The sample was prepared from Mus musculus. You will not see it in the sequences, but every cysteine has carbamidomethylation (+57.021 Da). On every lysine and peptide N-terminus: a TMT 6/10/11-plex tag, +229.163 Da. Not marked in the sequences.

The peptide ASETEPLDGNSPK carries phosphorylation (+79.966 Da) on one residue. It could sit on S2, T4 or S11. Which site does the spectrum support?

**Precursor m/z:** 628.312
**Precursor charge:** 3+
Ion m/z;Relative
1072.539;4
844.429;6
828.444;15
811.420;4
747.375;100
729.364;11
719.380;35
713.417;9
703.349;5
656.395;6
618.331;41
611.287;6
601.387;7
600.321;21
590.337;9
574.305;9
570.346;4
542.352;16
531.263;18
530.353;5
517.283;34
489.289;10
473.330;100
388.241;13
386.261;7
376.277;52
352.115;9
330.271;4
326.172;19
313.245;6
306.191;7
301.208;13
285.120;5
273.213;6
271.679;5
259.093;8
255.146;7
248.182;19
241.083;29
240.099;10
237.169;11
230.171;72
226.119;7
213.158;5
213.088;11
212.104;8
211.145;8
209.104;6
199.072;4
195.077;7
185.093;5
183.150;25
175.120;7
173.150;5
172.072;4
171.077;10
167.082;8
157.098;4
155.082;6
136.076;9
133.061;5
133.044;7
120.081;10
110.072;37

Ion evidence (b4 at 618.331, b5 at 747.375 and b6 at 844.429) fits S11, not T4. b3 at 517.283, b4 at 618.331 and b5 at 747.375 can be explained by S11 but not by S2. Site assignment: S11 (ASETEPLDGNS(ph)PK).

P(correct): 99%
Fragment matches: GN internal = 172.072 | PL-CO internal = 183.150 | PL internal = 211.145 | tag ion = 230.171 | y2²⁺ = 237.169 | y3-H3PO4²⁺ = 271.679 | a1 = 273.213 | b1 = 301.208 | PLD internal = 326.172 | y1 = 376.277 | b2 = 388.241 | y2 = 473.330 | a3 = 489.289 | b3 = 517.283 | y3-H3PO4 = 542.352 | a4 = 590.337 | b4-H2O = 600.321 | b4 = 618.331 | y4-H3PO4 = 656.395 | y5-H3PO4 = 713.417 | a5 = 719.380 | b5-H2O = 729.364 | b5 = 747.375 | y6-H3PO4 = 828.444 | b6 = 844.429 | b8 = 1072.539